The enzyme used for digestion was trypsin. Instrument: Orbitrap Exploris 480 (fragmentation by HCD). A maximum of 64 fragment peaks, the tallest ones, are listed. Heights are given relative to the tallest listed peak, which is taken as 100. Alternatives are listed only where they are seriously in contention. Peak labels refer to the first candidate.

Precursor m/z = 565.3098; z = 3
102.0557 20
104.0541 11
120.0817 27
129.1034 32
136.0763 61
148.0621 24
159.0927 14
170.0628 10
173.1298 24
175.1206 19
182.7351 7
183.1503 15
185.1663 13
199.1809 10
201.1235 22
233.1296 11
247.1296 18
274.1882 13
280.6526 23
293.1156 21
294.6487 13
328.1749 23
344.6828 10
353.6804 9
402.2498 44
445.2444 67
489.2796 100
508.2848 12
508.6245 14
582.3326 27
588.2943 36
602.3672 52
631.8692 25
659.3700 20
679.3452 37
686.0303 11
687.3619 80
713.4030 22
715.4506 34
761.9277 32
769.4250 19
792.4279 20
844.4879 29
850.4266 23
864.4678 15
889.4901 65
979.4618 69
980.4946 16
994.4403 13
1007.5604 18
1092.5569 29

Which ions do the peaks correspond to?
y1 +R at 175.1206, y4 +GLG at 402.2498, y5 +S at 489.2796, y6 +L at 602.3672, y7 +L at 715.4506, y8 +E at 844.4879, y9 +Y at 1007.5604, b3 +RGN at 328.1749, b5 +PY at 588.2943, b5(2+) at 294.6487, b6 +V at 687.3619, b7 +Y at 850.4266, b8 +E at 979.4618, b9 +L at 1092.5569, a6 at 659.3700, int. LS-CO at 173.1298, int. LS at 201.1235, int. YE at 293.1156, imm E at 102.0557, imm Y at 136.0763

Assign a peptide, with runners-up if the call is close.
RGNPYVYELLSGLGR
How sure: 0.99